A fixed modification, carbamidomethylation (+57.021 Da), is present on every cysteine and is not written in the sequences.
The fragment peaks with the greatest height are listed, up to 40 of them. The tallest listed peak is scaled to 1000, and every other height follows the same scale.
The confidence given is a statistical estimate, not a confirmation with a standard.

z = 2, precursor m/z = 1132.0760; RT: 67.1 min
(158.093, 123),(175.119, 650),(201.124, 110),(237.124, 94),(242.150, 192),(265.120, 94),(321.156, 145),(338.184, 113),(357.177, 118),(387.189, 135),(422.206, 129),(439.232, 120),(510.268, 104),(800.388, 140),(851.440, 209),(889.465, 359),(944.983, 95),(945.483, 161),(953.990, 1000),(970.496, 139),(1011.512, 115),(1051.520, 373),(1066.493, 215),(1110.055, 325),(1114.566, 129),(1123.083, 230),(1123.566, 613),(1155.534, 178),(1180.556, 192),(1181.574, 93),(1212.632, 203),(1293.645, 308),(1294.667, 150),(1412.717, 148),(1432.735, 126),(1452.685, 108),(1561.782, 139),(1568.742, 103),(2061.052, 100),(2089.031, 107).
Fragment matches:
175.12 y1
338.18 y2
439.23 y3
510.27 y4
851.44 y7
1051.52 y9
1180.56 y10
1293.65 y11
889.47 y15++
953.99 y16++
1011.51 y17++
242.15 b2
357.18 b3
970.50 b8
1212.63 b10
1412.72 b12
2089.03 b18
158.09 y1-NH3
321.16 y2-NH3
422.21 y3-NH3
1432.74 y12-NH3
944.98 y16-H2O++
945.48 y16-NH3++
1123.57 precursor-NH3++
237.12 int(TY-CO)
265.12 int(TY)
Top hit: LQDETNLRLEAENNLATYR (99%)
Molecular formula: C95H155N29O35 | Calculated mass: 2262.1240 Da | Precursor mass error: +5.9 ppm | Explained intensity: 74% | Bonds covered: 11 of 18 | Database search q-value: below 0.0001 | Protein: Glial fibrillary acidic protein (GFAP, A0ABI7WV05) | Residues: 155-173 | Precursor neutral mass: 2262.137 Da | Order not fixed by the main ion series: L1-Q2, T5-R8, A11-E12, N13-L15

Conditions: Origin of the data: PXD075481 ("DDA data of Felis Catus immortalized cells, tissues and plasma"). Sample: Felis catus. Conditions of this sample: material: brain tissue; health: healthy. For digestion, trypsin was used. Measured on Q Exactive HF (HCD).